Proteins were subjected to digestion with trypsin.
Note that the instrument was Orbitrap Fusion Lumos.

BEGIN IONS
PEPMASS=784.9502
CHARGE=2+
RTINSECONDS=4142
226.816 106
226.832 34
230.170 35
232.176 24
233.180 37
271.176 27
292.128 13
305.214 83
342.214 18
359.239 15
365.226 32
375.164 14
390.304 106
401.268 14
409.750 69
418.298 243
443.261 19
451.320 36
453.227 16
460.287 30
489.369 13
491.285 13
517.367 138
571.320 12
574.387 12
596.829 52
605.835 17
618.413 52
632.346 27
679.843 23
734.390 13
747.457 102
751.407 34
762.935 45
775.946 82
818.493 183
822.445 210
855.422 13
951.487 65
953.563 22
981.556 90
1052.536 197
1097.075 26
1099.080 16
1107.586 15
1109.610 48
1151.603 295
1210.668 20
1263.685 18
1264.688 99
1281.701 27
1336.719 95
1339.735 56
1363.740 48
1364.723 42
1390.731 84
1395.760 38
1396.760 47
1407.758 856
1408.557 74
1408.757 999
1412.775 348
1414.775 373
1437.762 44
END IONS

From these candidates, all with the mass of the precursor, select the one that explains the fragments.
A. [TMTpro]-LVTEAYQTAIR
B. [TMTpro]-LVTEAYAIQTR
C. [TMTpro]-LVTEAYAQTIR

Option A. Matching the b and y ions to the spectrum gives 16 for A, 11 for B and 12 for C.

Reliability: high
Other candidates: [TMTpro]-IVTEAYQTALR: very low
Annotated peaks, taking the likeliest candidate:
mz,ion
359.239,y3+
460.287,y4+
751.407,y6+
822.445,y7+
951.487,y8+
1052.536,y9+
1151.603,y10+
418.298,b1+
517.367,b2+
618.413,b3+
747.457,b4+
818.493,b5+
981.556,b6+
1109.610,b7+
1210.668,b8+
1281.701,b9+
271.176,y2-NH3+
342.214,y3-NH3+
443.261,y4-NH3+
571.320,y5-NH3+
1263.685,b9-H2O+
390.304,a1+
489.369,a2+
953.563,a6+
775.946,p-H2O++
305.214,whole tag